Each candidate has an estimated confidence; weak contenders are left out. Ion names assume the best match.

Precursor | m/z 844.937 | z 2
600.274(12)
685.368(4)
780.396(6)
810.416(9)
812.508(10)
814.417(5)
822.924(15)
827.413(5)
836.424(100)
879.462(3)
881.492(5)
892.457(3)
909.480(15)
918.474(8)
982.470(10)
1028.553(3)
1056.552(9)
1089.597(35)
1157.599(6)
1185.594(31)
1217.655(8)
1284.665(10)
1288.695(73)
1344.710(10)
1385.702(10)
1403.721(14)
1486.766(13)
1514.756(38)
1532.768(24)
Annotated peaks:
| m/z | ion |
|---|---|
| 836.424 | p-NH3++ |
| 1288.695 | y11+ |
| 1514.756 | b13+ |
| 1089.597 | y9+ |
| 1185.594 | b10+ |
| 1532.768 | y13+ |
| 909.480 | b8+ |
| 1403.721 | y12+ |
| 1486.766 | a13+ |
| 600.274 | b5+ |
| 1385.702 | b12+ |
| 1284.665 | b11+ |
| 810.416 | b7+ |
| 1056.552 | b9+ |
| 1217.655 | y10+ |
| 780.396 | y6+ |
| 1157.599 | a10+ |
| 881.492 | a8+ |
| 879.462 | y7+ |
| 1028.553 | a9+ |
| 892.457 | b8-NH3+ |
Peptide candidates:
- REDAQPLVFEVTER - 0.99
Mods: none
Molecular formula: C73H117N21O25
Theoretical neutral mass: 1687.8529 Da
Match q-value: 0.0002
Neutral mass: 1687.859 Da

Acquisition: The sample material stems from Arabidopsis thaliana. Sample details: strain: Col-0; time: 2.5 weeks growth; medium: soil, 16 hour photoperiod. Digestion of the proteins employed trypsin. For these measurements the instrument was Q Exactive.